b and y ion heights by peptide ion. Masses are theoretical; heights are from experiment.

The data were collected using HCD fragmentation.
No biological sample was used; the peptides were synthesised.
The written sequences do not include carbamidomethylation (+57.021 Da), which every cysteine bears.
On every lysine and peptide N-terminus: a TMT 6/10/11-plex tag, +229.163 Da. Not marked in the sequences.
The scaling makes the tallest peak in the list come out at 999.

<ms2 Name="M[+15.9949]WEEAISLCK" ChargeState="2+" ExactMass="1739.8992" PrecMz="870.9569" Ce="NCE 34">
<x>376.28 377.21 536.31 563.28 649.39 692.33 736.42 821.37 849.51 892.41 920.54 1005.49 1049.59 1092.52 1178.63 1205.61 1364.71</x>
<height>549 539 639 110 330 130 999 180 410 190 390 150 290 50 180 30 220</height>
<ann>"y1" "b1" "y2" "b2" "y3" "b3" "y4" "b4" "y5" "b5" "y6" "b6" "y7" "b7" "y8" "b8" "y9"</ann>
</ms2>

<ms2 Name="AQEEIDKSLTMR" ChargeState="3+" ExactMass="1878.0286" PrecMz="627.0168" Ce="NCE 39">
<x>175.12 301.21 306.16 407.21 429.27 482.79 520.29 540.31 558.31 596.85 607.32 636.86 661.37 680.38 687.35 725.89 736.92 787.45 789.92 800.44 915.46 1079.61</x>
<height>999 282 71 81 161 838 40 50 262 151 111 202 91 272 434 71 182 131 131 50 313 50</height>
<ann>"y1" "b1" "y2" "y3" "b2" "y6++" "y4" "y7++" "b3" "y8++" "y5" "b7++" "y9++" "b8++" "b4" "y10++" "b9++" "b10++" "y11++" "b5" "b6" "y7"</ann>
</ms2>

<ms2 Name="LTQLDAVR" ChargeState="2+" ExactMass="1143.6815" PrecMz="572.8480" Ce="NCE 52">
<x>175.12 274.19 343.25 345.22 444.30 460.25 572.36 685.44 701.39 800.47 802.44 871.51</x>
<height>999 80 360 669 290 50 350 50 20 290 30 20</height>
<ann>"y1" "y2" "b1" "y3" "b2" "y4" "b3" "b4" "y6" "b5" "y7" "b6"</ann>
</ms2>

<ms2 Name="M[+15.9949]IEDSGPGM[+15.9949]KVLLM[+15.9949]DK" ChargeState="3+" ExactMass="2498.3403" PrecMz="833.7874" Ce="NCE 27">
<x>376.28 734.36 883.50 1062.54</x>
<height>999 500 500 250</height>
<ann>"y1" "b4" "y12++" "b15++"</ann>
</ms2>

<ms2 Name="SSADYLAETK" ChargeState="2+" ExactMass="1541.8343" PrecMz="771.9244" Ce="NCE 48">
<x>317.20 376.28 404.23 475.27 477.32 590.30 606.37 677.40 753.36 790.49 866.45 937.48 953.55 1066.53</x>
<height>210 140 200 100 160 999 60 80 230 20 100 40 20 20</height>
<ann>"b1" "y1" "b2" "b3" "y2" "b4" "y3" "y4" "b5" "y5" "b6" "b7" "y6" "b8"</ann>
</ms2>

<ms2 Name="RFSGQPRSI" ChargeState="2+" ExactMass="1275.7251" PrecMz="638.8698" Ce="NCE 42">
<x>132.10 219.13 386.27 403.23 451.76 472.29 529.81 573.32 600.35 657.37 677.39 744.40 805.45 891.47 902.50</x>
<height>125 333 624 458 250 333 666 541 125 125 708 333 999 791 166</height>
<ann>"y1" "y2" "b1" "b5++" "b6++" "y4" "b7++" "b8++" "y5" "y6" "b4" "y7" "b5" "y8" "b6"</ann>
</ms2>

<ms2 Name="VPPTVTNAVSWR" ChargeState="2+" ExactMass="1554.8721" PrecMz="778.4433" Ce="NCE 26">
<x>175.12 329.24 426.29 448.23 565.80 614.33 833.43 932.49 1033.54 1108.66 1130.60 1227.65</x>
<height>30 999 20 10 40 739 20 10 10 20 50 899</height>
<ann>"y1" "b1" "b2" "y3" "y10++" "y11++" "y7" "y8" "y9" "b9" "y10" "y11"</ann>
</ms2>